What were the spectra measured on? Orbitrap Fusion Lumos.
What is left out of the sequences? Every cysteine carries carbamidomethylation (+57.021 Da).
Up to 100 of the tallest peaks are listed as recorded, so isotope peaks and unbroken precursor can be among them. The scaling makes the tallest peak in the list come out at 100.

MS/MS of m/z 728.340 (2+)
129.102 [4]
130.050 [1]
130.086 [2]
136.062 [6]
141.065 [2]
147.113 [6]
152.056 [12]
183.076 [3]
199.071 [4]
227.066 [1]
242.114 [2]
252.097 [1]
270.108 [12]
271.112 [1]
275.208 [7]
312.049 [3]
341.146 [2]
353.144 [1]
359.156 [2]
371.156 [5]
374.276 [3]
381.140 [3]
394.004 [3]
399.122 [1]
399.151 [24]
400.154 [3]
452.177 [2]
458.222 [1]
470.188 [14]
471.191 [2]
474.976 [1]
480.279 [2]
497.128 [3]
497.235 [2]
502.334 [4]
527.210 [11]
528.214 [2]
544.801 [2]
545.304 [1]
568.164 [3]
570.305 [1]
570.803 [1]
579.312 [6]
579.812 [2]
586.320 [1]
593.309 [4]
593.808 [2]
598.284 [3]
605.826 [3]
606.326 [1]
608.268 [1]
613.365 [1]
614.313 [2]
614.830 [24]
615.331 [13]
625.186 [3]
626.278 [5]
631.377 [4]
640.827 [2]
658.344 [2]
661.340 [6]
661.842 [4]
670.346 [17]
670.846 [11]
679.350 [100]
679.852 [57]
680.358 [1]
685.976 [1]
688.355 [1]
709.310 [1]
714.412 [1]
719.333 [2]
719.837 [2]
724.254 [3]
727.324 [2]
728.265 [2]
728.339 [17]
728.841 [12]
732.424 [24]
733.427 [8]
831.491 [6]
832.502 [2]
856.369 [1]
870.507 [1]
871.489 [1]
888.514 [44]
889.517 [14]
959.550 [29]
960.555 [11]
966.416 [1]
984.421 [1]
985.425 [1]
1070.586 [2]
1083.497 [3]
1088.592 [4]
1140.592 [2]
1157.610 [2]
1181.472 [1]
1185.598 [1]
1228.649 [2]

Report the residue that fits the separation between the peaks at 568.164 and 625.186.
Difference 57.022, in line with glycine (G) (residue mass 57.021).

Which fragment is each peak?
147.11 -> y(1) +K; 275.21 -> y(2) +K; 374.28 -> y(3) +V; 502.33 -> y(4) +Q; 631.38 -> y(5) +E; 732.42 -> y(6) +T; 831.49 -> y(7) +V; 888.51 -> y(8) +G; 959.55 -> y(9) +A; 480.28 -> y(9)++; 1088.59 -> y(10) +E; 544.80 -> y(10)++; 130.05 -> b(1) +[Acetyl]-S; 497.13 -> b(4) +AS[Phospho]E; 568.16 -> b(5) +A; 625.19 -> b(6) +G; 724.25 -> b(7) +V; 1181.47 -> b(11); 129.10 -> y(1)-H2O; 130.09 -> y(1)-NH3; 613.37 -> y(5)-H2O; 714.41 -> y(6)-H2O; 870.51 -> y(8)-H2O; 871.49 -> y(8)-NH3; 1070.59 -> y(10)-H2O; 1157.61 -> y(11)-H3PO4; 579.31 -> y(11)-H3PO4++; 1228.65 -> y(12)-H3PO4; 614.83 -> y(12)-H3PO4++; 183.08 -> b(2)-H2O; 270.11 -> b(3)-H3PO4; 399.15 -> b(4)-H3PO4; 470.19 -> b(5)-H3PO4; 527.21 -> b(6)-H3PO4; 626.28 -> b(7)-H3PO4; 856.37 -> b(9)-H3PO4; 984.42 -> b(10)-H3PO4; 1083.50 -> b(11)-H3PO4; 679.35 -> parent-H3PO4++; 719.33 -> parent-H2O++; 728.34 -> parent++; 341.15 -> int TEQ-H2O; 359.16 -> int TEQ; 458.22 -> int VTEQ; 271.11 -> b(3)-H3PO4 isotope; 400.15 -> b(4)-H3PO4 isotope; 471.19 -> b(5)-H3PO4 isotope; 528.21 -> b(6)-H3PO4 isotope; 545.30 -> y(10)++ isotope; 579.81 -> y(11)-H3PO4++ isotope; 615.33 -> y(12)-H3PO4++ isotope; 679.85 -> parent-H3PO4++ isotope; 680.36 -> parent-H3PO4++ 2nd isotope; 719.84 -> parent-H2O++ isotope; 728.84 -> parent++ isotope; 733.43 -> y(6) isotope; 832.50 -> y(7) isotope; 889.52 -> y(8) isotope; 960.56 -> y(9) isotope; 985.43 -> b(10)-H3PO4 isotope

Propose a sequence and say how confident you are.
[Acetyl]-SAS[Phospho]EAGVTEQVKK
Chance of being right: 99%

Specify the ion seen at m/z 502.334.
Ion y(4) is the peak at m/z 502.334: the last 4 residues (QVKK), charge 1+.

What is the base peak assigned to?
m/z 679.350 is assigned as parent-H3PO4++, that is, the whole peptide after loss of phosphoric acid.